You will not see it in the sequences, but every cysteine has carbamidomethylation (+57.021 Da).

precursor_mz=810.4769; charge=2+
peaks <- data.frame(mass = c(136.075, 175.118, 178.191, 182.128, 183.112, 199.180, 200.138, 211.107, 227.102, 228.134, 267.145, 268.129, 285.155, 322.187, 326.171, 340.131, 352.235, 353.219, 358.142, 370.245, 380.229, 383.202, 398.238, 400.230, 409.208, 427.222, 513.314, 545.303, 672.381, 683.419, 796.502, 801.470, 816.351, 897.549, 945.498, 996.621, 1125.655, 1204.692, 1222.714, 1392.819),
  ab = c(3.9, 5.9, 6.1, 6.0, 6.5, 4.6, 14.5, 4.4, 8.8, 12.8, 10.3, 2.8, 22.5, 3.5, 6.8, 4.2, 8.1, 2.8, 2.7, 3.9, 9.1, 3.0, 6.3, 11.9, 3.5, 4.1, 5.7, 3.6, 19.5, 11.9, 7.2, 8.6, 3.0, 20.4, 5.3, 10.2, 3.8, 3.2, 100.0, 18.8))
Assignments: y12+ at 1222.714, b3+ at 285.155, y9+ at 897.549, y14+ at 1392.819, a2+ at 200.138, b2+ at 228.134, y7+ at 683.419, y4+ at 400.230, b3-H2O+ at 267.145, y10+ at 996.621, b4-H2O+ at 380.229, internal PE at 227.102, p-H2O++ at 801.470, y8+ at 796.502, internal PEV at 326.171, b4+ at 398.238, y1+ at 175.118, y5+ at 513.314, b2-NH3+ at 211.107, a4+ at 370.245, y11+ at 1125.655, y12-H2O+ at 1204.692, y4-NH3+ at 383.202, b3-NH3+ at 268.129
ID: QVGLPEVTLGLLPGAR (99%)
PTMs: none; Precursor mass error: -0.9 ppm; Bond coverage: 11 of 15; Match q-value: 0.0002; From protein: Peroxisomal bifunctional enzyme (EHHADH, Q08426); Protein positions: 119-134; Organism: Homo sapiens; Neutral mass: 1618.939 Da; Specificity: one end was not made by the enzyme; Order taken from the database: Q1-V2, G10-L11, P13-A15

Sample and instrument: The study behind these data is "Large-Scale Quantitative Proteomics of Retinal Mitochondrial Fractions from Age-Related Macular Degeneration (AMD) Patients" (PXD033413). Organism of origin: Homo sapiens. Experimental condition: material: retinal pigment epithelium, organelle-enriched fraction; clinical group: early AMD (Minnesota Grading System stage 2). The digestion used trypsin. Instrument of acquisition: Orbitrap Fusion Lumos.